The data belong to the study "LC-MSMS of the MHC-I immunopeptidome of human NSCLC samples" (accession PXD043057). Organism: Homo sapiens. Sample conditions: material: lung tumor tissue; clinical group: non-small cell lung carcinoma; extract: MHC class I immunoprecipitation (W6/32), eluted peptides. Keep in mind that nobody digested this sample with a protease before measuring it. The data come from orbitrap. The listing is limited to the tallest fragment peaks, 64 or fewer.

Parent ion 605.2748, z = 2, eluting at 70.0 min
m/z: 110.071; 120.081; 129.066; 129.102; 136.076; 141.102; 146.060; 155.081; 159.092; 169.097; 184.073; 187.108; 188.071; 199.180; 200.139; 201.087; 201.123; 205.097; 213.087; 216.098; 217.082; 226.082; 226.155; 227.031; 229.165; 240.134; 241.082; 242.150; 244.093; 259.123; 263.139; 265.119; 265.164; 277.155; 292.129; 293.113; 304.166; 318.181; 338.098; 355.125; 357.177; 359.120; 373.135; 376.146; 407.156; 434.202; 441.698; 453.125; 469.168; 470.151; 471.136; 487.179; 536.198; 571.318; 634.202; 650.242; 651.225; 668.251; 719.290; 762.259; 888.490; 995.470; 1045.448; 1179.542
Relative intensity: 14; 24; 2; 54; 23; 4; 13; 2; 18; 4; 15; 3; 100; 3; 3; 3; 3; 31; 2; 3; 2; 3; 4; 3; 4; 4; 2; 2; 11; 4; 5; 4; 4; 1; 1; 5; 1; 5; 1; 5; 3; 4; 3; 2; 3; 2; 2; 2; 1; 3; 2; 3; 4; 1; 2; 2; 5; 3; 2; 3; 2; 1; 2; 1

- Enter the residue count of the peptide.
  Length: 9 residues.

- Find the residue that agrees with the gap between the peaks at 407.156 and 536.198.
  Gap of 129.042 observed, consistent with residue mass 129.043 for glutamate (E).

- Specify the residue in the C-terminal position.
  Tryptophan, W.

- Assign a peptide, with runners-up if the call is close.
  * YENEDQLLW, very strong, 99%

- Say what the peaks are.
  136.08 is imm Y, 159.09 is imm W, 205.10 is y1, 265.12 is a2, 293.11 is b2, 318.18 is y2, 355.13 is int. ENE-H2O, 357.18 is int. DQL, 359.12 is int. NED, 373.14 is int. ENE, 407.16 is b3, 487.18 is int. NEDQ, 536.20 is b4, 634.20 is b5-NH3, 651.23 is b5, 762.26 is b6-NH3